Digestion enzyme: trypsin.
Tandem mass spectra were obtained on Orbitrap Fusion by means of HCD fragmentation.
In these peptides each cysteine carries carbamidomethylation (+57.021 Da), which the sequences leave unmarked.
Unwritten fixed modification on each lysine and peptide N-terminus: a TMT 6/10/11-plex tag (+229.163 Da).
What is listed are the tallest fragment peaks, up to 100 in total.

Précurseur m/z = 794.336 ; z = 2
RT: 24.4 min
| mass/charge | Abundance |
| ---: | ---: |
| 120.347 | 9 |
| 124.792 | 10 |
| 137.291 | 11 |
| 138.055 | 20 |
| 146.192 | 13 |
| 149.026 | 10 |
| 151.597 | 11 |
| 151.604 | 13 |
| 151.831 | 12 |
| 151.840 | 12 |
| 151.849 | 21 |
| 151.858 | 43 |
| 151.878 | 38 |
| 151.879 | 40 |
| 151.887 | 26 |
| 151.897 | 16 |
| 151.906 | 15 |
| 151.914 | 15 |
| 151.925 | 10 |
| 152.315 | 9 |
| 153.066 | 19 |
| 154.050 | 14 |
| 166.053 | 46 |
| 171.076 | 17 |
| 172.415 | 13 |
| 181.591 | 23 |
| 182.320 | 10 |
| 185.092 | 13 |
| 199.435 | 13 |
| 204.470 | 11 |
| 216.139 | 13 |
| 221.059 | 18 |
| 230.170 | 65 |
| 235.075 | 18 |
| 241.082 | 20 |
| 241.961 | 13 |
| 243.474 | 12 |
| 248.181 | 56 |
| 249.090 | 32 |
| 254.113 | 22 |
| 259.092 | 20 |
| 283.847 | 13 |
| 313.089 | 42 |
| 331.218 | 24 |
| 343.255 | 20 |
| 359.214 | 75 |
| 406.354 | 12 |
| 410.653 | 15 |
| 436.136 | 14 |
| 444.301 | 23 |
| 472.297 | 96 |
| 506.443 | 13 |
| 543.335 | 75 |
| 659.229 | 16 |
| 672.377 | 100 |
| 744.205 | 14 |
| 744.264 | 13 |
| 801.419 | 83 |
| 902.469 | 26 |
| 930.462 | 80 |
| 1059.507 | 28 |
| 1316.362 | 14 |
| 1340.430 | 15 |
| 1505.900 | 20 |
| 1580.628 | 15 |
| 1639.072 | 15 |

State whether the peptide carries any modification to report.
The answer is yes: oxidation on M10 and oxidation on M11.

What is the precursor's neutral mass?
Applying (m/z − 1.00728) × 2 yields 1586.657 Da.

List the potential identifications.
EIAEEEEESM[+15.9949]M[+15.9949]
Confidence: 99%

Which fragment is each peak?
166.053 is y1; 230.170 is cleaved tag; 249.090 is y2-64; 313.089 is y2; 331.218 is a1; 359.214 is b1; 444.301 is a2; 472.297 is b2; 543.335 is b3; 672.377 is b4; 801.419 is b5; 902.469 is a6; 930.462 is b6; 1059.507 is b7

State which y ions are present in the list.
y1 and y2.